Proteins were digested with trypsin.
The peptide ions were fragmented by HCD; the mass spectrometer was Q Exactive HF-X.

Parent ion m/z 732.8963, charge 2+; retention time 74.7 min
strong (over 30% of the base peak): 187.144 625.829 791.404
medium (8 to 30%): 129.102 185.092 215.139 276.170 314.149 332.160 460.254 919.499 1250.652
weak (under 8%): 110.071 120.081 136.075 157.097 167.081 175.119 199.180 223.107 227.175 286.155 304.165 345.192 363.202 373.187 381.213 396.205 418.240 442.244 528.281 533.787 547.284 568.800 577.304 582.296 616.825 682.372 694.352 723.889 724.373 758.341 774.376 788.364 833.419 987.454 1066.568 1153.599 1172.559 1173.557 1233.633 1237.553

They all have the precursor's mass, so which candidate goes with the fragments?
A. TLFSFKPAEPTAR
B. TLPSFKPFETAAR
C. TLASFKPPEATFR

B fits best.

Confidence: 0.99
Peaks accounted for: y11^2 625.829, y7 791.404, a2 187.144, y11 1250.652, y8^2 460.254, int(PSF-H2O) 314.149, int(FK) 276.170, y8 919.499, int(PSF) 332.160, b2 215.139, int(PS) 185.092, y10 1153.599, y11-H2O^2 616.825, imm. F 120.081, y9 1066.568, y10^2 577.304, y4 418.240, int(PS-H2O) 167.081, y1 175.119, y12^2 682.372, y9^2 533.787, y6 694.352, int(SFK) 363.202, int(PS-CO) 157.097, y7^2 396.205, b5-H2O 528.281, y7-NH3 774.376, y11-NH3 1233.633, parent-H2O^2 723.889, b4-H2O 381.213, y5 547.284, int(SFK-H2O) 345.192